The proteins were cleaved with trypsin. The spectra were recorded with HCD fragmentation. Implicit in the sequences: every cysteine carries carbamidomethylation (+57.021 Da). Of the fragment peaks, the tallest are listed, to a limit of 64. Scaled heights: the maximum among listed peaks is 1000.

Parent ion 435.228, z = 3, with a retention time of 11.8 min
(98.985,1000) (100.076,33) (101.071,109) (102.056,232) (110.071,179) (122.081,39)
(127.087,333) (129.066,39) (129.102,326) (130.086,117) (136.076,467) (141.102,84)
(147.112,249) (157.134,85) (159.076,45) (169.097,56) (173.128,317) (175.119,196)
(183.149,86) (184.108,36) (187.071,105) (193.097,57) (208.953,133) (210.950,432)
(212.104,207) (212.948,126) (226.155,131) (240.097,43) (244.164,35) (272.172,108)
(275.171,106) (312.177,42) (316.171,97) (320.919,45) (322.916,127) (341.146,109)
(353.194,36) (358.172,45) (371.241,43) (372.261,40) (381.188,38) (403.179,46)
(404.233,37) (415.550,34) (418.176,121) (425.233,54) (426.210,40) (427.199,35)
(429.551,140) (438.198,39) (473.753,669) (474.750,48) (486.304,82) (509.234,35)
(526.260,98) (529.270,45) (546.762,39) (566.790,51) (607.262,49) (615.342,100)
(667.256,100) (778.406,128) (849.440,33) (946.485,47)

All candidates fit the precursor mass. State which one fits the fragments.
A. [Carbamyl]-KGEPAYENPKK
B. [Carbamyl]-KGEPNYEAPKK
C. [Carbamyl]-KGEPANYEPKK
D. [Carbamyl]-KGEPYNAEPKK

The answer is A, [Carbamyl]-KGEPAYENPKK.

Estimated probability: 98%
Peak labels:
* 473.753 = y8++
* 136.076 = imm(Y)
* 129.102 = y1-H2O
* 147.112 = y1
* 102.056 = imm(E)
* 212.104 = b2-NH3
* 429.551 = p-NH3+++
* 778.406 = y6
* 130.086 = y1-NH3
* 341.146 = b3-NH3
* 615.342 = y5
* 526.260 = b5
* 316.171 = y8+++
* 486.304 = y4
* 425.233 = y7++
* 566.790 = y10++
* 946.485 = y8
* 529.270 = y9-H2O++
* 358.172 = b3
* 372.261 = y3
* 438.198 = b4-NH3
* 381.188 = y6-NH3++
* 509.234 = b5-NH3
* 849.440 = y7